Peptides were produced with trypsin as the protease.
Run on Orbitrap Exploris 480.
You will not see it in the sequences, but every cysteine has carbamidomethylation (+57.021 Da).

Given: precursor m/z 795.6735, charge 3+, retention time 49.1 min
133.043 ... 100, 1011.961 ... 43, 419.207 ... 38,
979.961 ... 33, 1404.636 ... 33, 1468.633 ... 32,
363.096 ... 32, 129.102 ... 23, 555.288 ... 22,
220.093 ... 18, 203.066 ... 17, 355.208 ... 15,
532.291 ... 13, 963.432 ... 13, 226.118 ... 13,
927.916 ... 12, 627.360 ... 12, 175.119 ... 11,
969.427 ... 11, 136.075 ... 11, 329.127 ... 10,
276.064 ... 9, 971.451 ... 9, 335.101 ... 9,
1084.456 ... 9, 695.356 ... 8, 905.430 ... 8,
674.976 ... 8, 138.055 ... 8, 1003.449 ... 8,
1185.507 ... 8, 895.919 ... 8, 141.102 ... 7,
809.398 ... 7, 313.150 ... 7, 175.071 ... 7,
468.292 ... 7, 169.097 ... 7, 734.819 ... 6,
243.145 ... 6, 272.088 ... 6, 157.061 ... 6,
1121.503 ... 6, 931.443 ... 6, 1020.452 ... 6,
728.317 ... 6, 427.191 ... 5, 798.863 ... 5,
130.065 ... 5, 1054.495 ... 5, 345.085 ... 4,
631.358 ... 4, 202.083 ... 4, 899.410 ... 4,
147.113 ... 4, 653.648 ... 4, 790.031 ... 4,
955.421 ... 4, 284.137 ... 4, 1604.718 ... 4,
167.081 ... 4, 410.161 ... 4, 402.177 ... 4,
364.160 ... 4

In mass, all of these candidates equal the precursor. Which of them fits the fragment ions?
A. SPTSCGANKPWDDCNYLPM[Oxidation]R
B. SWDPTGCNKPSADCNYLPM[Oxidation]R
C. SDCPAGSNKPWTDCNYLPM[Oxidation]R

Answer: C
b and y ions that find a matching peak: 7 for A, 7 for B and 17 for C.

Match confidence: 99%
Identified fragments: 133.043: imm C(cam) | 136.075: imm Y | 141.102: int. PA-CO | 169.097: int. PA | 175.071: a2 | 175.119: y1 | 202.083: int. SN | 203.066: b2 | 226.118: int. PAG | 243.145: int. NK | 276.064: int. DC | 284.137: int. PW | 313.150: int. PAGS | 329.127: int. CPA | 335.101: a3 | 345.085: b3-H2O | 355.208: y3-CH4SO | 363.096: b3 | 402.177: y3-NH3 | 419.207: y3 | 427.191: int. PAGSN | 468.292: y4-CH4SO | 532.291: y4 | 555.288: int. PAGSNK | 631.358: y5-CH4SO | 674.976: y17 3+ | 695.356: y5 | 728.317: y18 3+ | 734.819: y11 2+ | 798.863: y12 2+ | 809.398: y6 | 895.919: y15-CH4SO 2+ | 899.410: y14 2+ | 905.430: y7-CH4SO | 927.916: y15 2+ | 963.432: y16 2+ | 969.427: y7 | 979.961: y17-CH4SO 2+ | 1003.449: y17-NH3 2+ | 1011.961: y17 2+ | 1020.452: y8-CH4SO | 1084.456: y8 | 1121.503: y9-CH4SO | 1185.507: y9 | 1404.636: y11-CH4SO | 1468.633: y11